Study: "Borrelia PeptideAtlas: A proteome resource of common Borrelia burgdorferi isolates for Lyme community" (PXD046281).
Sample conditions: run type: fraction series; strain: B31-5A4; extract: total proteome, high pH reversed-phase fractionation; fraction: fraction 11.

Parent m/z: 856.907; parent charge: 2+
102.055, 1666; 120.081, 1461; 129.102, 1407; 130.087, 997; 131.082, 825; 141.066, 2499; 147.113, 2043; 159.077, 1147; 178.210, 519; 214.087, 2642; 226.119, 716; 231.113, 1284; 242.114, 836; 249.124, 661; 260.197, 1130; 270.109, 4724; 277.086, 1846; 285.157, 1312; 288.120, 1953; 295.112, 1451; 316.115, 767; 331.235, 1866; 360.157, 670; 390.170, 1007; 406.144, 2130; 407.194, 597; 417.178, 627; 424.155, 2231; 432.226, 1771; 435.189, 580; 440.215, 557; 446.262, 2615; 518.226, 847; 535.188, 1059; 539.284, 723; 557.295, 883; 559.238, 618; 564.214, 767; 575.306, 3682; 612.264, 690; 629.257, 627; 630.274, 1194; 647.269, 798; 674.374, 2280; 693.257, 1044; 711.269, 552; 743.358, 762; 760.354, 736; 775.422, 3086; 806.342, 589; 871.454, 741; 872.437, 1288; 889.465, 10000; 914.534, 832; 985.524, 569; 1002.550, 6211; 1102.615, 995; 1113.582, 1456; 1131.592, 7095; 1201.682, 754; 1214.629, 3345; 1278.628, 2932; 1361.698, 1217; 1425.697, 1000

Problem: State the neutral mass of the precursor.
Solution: Subtract 1.00728 from the m/z and multiply the result by 2: 1711.799 Da.

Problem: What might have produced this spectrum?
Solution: GTEFM[Oxidation]EINTVEDAIK
Confidence: 0.99
Runners-up: none close

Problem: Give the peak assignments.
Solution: immonium E at 102.06 | immonium F at 120.08 | y1-H2O at 129.10 | y1-NH3 at 130.09 | a2 at 131.08 | b2-H2O at 141.07 | y1 at 147.11 | b2 at 159.08 | y2 at 260.20 | b3-H2O at 270.11 | int M[Oxidation]E at 277.09 | b3 at 288.12 | int FM[Oxidation] at 295.11 | int EDA at 316.12 | y3 at 331.24 | int M[Oxidation]EI at 390.17 | int EFM[Oxidation]-H2O at 406.14 | a4 at 407.19 | b4-H2O at 417.18 | int EFM[Oxidation] at 424.16 | b4 at 435.19 | y4 at 446.26 | b5-CH4SO at 518.23 | y5-H2O at 557.30 | b5-H2O at 564.21 | y5 at 575.31 | b6-CH4SO at 647.27 | y6 at 674.37 | b6-H2O at 693.26 | b6 at 711.27 | b7-CH4SO at 760.35 | y7 at 775.42 | b7-H2O at 806.34 | y8-H2O at 871.45 | y8-NH3 at 872.44 | y8 at 889.47 | y9-NH3 at 985.52 | y9 at 1002.55 | y10-H2O at 1113.58 | y10 at 1131.59 | y11-CH4SO at 1214.63 | y11 at 1278.63 | y12-CH4SO at 1361.70 | y12 at 1425.70

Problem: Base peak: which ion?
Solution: At m/z 889.465 the ion is y8, which denotes the last 8 residues (NTVEDAIK), charge 1+.

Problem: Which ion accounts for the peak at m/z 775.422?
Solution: Identity of m/z 775.422: y7 - the last 7 residues (TVEDAIK), charge 1+.

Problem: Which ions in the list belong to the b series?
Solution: b2, b3, b4 and b6.